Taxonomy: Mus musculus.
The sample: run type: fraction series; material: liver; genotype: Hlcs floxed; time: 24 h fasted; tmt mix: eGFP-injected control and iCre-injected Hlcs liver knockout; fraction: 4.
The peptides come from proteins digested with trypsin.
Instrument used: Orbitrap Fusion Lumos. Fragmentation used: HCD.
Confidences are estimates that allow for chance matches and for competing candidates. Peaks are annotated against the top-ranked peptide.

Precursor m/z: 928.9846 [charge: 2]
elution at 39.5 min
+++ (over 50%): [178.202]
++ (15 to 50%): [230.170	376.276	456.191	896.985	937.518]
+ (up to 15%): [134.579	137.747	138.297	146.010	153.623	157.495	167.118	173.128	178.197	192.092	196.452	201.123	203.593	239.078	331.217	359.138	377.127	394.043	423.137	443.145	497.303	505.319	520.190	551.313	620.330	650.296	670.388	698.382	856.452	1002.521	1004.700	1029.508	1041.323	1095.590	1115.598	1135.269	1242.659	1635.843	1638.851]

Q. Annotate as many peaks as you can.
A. y(1) +K[TMT6plex] 376.28 | y(2) +E 505.32 | y(6) 937.52 | y(8) +GT 1095.59 | y(9) +F 1242.66 | b(1) +[TMT6plex]-T 331.22 | b(3)-CH4SO 551.31 | b(4)-CH4SO 698.38 | b(6)-CH4SO 856.45 | parent-CH4SO^2 896.99 | whole tag 230.17

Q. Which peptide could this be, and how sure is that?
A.
- [TMT6plex]-TM[Oxidation]HFGTPTAYEK[TMT6plex]	0.99

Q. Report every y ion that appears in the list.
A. y1, y2, y6, y8 and y9.

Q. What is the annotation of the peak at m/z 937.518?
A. For m/z 937.518, the assignment is y(6): the last 6 residues (PTAYEK), charge 1+.